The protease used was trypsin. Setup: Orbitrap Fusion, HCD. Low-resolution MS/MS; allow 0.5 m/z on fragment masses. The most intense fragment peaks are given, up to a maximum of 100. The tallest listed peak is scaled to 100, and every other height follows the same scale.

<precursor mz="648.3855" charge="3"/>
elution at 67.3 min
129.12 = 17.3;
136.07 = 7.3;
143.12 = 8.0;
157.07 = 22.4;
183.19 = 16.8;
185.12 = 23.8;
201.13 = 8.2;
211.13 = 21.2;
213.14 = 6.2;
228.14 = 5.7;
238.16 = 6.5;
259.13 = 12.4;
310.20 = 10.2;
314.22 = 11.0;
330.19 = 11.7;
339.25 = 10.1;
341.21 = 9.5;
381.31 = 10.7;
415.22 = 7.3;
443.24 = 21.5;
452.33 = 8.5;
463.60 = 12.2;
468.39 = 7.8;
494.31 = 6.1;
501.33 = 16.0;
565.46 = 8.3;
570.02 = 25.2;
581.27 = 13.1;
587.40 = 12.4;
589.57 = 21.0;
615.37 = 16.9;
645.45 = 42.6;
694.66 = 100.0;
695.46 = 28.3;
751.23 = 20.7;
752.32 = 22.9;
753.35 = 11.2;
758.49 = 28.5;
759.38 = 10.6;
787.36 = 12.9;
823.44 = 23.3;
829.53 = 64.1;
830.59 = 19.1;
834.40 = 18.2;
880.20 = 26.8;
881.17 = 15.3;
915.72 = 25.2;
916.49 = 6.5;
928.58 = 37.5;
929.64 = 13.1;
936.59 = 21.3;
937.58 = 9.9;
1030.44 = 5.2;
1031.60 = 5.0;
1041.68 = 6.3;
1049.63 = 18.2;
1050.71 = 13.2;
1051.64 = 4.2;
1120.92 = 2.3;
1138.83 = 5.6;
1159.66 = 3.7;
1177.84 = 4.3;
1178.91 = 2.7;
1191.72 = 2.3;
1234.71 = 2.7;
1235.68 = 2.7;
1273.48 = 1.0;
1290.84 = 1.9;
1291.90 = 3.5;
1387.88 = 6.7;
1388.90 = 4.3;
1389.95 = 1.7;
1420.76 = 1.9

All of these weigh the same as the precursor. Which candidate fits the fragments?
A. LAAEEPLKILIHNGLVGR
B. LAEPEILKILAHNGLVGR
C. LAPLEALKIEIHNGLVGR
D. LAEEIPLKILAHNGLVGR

D (LAEEIPLKILAHNGLVGR).

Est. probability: 0.99
Annotated peaks: 694.66 [y13++]; 645.45 [y12++]; 880.20 [y16++]; 915.72 [y17++]; 185.12 [b2]; 823.44 [y8]; 752.32 [y7]; 157.07 [y1-H2O or a2]; 443.24 [b4]; 936.59 [y9]; 589.57 [y11++]; 751.23 [y14++]; 1049.63 [y10]; 615.37 [y6]; 501.33 [y5]; 1050.71 [y10 isotope]; 587.40 [b11-H2O++ or y16+++]; 463.60 [y13+++]; 753.35 [y7 isotope]; 314.22 [b3]; 937.58 [y9 isotope]; 415.22 [a4]; 1387.88 [y13]; 1388.90 [y13 isotope]; 1177.84 [y11]; 1178.91 [y11 isotope]; 1191.72 [b11]; 1290.84 [y12]